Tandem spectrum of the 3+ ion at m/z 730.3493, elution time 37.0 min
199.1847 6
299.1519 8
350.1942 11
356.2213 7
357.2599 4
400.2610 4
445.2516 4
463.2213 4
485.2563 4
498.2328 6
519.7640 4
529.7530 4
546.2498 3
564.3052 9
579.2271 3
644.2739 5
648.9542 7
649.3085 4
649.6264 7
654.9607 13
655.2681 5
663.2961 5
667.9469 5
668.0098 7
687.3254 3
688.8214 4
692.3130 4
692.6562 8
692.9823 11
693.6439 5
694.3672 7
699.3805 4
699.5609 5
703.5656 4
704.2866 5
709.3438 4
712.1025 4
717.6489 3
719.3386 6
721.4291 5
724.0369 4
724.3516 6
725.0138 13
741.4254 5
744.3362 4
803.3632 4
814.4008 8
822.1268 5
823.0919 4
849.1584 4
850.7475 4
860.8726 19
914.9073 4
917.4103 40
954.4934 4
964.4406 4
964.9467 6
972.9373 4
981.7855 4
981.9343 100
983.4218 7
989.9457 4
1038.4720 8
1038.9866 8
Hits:
* LLELDQPPQDDE(-18.01)DPDSPKR: 70%
* LLELDQPPQD(-18.01)DEDPDSPKR: 5%
* LLELDQPPQDD(-18.01)EDPDSPKR: 5%
Source protein: Cathelicidin-1 (CATHL1, P22226)
Protein positions: 57-75
Observed mass: 2188.026 Da
Fragment annotation under the best match:
m/z 981.9343: y17++
m/z 917.4103: y16++
m/z 860.8726: y15++
m/z 654.9607: y17+++
m/z 350.1942: y6++
m/z 692.6562: y18+++
m/z 1038.4720: y18++
m/z 814.4008: y7
m/z 356.2213: b3
m/z 694.3672: b6-H2O
m/z 724.3516: prec-H2O+++
m/z 400.2610: y3
m/z 803.3632: y14++
m/z 972.9373: y17-H2O++
m/z 463.2213: y8++
m/z 699.3805: y6

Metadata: Sample species: Bos taurus. Sample conditions: material: feces; setting: rewilded free-ranging herd, forest and coastal foraging; extract: microbial cell protein, in-gel tryptic digest. Digestion: trypsin. Tandem mass spectra were obtained on timsTOF Pro.